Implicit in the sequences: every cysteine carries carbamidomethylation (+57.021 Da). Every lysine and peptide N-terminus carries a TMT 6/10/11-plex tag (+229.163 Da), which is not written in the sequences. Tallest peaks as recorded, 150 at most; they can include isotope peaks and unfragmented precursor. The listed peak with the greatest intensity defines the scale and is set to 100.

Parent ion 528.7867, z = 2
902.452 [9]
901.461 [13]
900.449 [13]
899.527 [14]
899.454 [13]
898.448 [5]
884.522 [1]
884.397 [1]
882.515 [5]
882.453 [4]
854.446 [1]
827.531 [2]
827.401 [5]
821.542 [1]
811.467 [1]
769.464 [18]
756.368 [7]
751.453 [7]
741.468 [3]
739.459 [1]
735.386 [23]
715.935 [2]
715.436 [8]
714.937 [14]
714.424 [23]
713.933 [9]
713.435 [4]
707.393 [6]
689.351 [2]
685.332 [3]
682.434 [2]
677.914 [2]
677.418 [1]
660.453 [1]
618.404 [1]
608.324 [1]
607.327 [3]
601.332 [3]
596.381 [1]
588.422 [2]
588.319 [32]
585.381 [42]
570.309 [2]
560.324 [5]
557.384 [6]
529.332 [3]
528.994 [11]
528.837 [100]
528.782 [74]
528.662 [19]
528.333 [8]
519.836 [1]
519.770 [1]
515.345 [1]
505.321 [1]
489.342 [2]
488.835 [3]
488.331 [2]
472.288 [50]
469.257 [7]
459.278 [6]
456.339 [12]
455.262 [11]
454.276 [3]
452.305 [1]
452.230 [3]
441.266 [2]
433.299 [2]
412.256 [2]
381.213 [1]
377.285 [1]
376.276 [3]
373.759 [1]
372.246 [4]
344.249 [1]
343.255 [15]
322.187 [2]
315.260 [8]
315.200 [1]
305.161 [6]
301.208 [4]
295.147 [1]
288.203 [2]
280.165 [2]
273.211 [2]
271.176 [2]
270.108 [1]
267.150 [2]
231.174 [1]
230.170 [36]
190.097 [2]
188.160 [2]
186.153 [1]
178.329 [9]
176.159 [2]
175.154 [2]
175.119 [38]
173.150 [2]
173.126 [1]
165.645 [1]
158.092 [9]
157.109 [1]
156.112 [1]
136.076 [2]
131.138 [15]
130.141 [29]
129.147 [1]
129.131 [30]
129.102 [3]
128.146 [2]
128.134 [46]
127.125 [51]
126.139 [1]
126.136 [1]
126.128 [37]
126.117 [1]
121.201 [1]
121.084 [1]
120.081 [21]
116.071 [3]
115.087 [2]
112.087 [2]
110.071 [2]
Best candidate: AASEFFR [98%]
PTMs: only the fixed ones
Bond coverage: 6 of 6
Protein match: Alpha-enolase (ENO1, P06733)
Location: 247-253
Measured neutral mass: 1055.559 Da
Specificity: one end was not made by the enzyme
Residues the ladder does not order: none
Annotation: 175.12 = y1 +R, 322.19 = y2 +F, 469.26 = y3 +F, 685.33 = y5 +SE, 756.37 = y6 +A, 301.21 = b1 +A, 372.25 = b2 +A, 459.28 = b3 +S, 588.32 = b4 +E, 735.39 = b5 +F, 882.45 = b6 +F, 157.11 = y1-H2O, 158.09 = y1-NH3, 305.16 = y2-NH3, 452.23 = y3-NH3, 441.27 = b3-H2O, 570.31 = b4-H2O, 273.21 = a1, 344.25 = a2, 560.32 = a4, 707.39 = a5, 112.09 = imm. R-NH3, 120.08 = imm. F, 230.17 = whole tag, 126.12 = reporter, 126.13 = reporter, 126.14 = reporter, 127.13 = reporter, 128.13 = reporter, 129.13 = reporter, 130.14 = reporter, 131.14 = reporter, 121.08 = imm. F 13C, 231.17 = whole tag 13C

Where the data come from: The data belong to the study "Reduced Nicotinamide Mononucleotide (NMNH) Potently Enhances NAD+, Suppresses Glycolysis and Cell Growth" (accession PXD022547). Sample from Homo sapiens. Sample details: material: cultured cells. Protein cleavage by trypsin. MS2 spectra: HCD, acquired on Orbitrap Fusion Lumos.